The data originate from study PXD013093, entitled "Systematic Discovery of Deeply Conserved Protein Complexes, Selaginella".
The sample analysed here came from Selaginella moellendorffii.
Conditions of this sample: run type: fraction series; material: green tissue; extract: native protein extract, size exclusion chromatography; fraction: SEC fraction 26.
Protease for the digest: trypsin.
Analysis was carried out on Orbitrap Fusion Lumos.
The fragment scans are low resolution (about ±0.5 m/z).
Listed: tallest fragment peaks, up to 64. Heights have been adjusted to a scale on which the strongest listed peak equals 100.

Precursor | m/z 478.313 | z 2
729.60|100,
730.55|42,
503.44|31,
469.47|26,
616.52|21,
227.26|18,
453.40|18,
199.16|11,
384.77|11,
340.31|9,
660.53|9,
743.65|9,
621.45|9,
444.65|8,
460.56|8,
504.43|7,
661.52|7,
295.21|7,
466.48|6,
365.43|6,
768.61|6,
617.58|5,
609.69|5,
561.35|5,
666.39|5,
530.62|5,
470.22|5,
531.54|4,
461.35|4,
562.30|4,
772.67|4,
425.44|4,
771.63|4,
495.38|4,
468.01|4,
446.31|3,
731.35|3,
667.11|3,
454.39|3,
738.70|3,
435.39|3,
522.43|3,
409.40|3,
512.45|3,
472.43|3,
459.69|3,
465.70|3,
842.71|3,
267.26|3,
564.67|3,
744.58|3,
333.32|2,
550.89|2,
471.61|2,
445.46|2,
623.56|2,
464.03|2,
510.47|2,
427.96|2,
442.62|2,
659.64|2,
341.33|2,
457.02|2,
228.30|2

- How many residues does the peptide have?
  9 residues.

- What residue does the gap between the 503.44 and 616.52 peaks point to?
  The match is leucine or isoleucine (L/I): gap 113.08, residue mass 113.08.

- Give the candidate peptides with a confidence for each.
  #1 IIILGLDAK - secure

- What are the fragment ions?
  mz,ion
199.16,a2
227.26,b2
333.32,y3
340.31,b3
435.39,b4-H2O
446.31,y4
453.40,b4
454.39,b4 isotope
469.47,precursor-H2O 2+
503.44,y5
504.43,y5 isotope
510.47,b5
616.52,y6
617.58,y6 isotope
623.56,b6
729.60,y7
730.55,y7 isotope
738.70,b7
842.71,y8

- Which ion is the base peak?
  m/z 729.60 corresponds to y7, i.e. the last 7 residues (ILGLDAK), charge 1+.

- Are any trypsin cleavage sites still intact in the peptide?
  Missed sites: 0.